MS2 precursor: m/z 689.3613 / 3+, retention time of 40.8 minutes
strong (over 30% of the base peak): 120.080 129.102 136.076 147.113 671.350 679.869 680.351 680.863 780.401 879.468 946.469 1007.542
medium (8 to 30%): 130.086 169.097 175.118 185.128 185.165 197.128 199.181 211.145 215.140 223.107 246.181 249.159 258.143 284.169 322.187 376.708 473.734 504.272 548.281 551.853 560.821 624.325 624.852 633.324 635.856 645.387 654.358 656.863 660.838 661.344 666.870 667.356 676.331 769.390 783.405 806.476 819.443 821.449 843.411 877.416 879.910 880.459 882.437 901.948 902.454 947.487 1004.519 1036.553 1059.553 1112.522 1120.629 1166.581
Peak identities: 129.102 (y1-H2O), 130.086 (y1-NH3), 136.076 (Y immonium), 147.113 (y1), 284.169 (y2), 473.734 (y7^2), 504.272 (b8^2), 560.821 (b9^2), 654.358 (y5), 780.401 (b6), 783.405 (y6), 879.468 (b7), 946.469 (y7), 1007.542 (b8), 1059.553 (y8), 1120.629 (b9)
What it could be:
- YYRSPLVQIYEIEQHK | very strong
Mass error: -0.6 ppm; Cleavages seen: 8 of 15; Observed mass: 2065.062 Da

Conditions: Sample details: run type: standard. Fragmented using HCD. Origin: chemical peptide synthesis.